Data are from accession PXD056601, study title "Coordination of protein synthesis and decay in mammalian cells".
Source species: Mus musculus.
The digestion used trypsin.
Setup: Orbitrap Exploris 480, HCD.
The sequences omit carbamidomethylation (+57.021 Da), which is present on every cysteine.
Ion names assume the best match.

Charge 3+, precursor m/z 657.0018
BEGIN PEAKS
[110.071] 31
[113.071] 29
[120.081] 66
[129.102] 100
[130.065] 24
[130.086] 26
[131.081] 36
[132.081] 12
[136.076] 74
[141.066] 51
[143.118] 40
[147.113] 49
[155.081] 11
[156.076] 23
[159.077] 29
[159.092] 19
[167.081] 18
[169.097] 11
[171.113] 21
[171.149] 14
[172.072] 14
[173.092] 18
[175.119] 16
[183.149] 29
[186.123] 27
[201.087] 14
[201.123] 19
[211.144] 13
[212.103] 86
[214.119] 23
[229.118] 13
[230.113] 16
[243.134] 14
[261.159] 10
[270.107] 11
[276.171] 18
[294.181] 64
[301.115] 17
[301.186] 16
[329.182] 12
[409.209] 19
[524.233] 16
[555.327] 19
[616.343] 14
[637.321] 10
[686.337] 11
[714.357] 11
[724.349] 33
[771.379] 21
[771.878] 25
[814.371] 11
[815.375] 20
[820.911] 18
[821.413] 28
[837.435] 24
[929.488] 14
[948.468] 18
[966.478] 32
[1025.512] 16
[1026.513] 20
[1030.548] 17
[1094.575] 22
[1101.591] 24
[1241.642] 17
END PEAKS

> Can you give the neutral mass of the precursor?
1967.984 Da, where the mass equals 3 times (m/z − 1.00728).

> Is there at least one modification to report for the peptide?
No, there is none to report.

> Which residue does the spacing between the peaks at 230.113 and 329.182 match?
They sit 99.069 apart, and that matches valine (V) (residue mass 99.068).

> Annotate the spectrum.
147.113 is y1 +K | 294.181 is y2 +F | 409.209 is y3 +D | 524.233 is y4 +D | 637.321 is y5 +L | 724.349 is y6 +S | 837.435 is y7 +L | 966.478 is y8 +E | 1094.575 is y9 +K | 1241.642 is y10 +F | 714.357 is y12^2 +GE | 771.379 is y13^2 +N | 820.911 is y14^2 +V | 159.077 is b2 +GT | 230.113 is b3 +A | 329.182 is b4 +V | 129.102 is y1-H2O | 130.086 is y1-NH3 | 276.171 is y2-H2O | 948.468 is y8-H2O | 141.066 is b2-H2O | 212.103 is b3-H2O | 131.081 is a2 | 301.186 is a4 | 143.118 is AV-CO internal | 155.081 is TA-H2O internal | 171.113 is AV internal | 172.072 is NG internal | 173.092 is TA internal | 186.123 is VN-CO internal | 201.123 is LS internal | 214.119 is VN internal | 229.118 is LD internal | 243.134 is EL internal | 301.115 is NGE internal | 120.081 is immonium F | 771.878 is y13^2 iso1 | 821.413 is y14^2 iso1

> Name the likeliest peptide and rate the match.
{"GTAVVNGEFKELSLDDFK": "confident, 99%"}

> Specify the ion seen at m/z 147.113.
The signal at m/z 147.113 corresponds to y1, namely the last residue (K), charge 1+.

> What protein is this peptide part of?
Thioredoxin-dependent peroxide reductase, mitochondrial (Prdx3, P20108), residues 75 to 92 (not unique: other genes encoding it, 1).

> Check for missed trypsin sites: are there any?
Uncut after K10; total 1.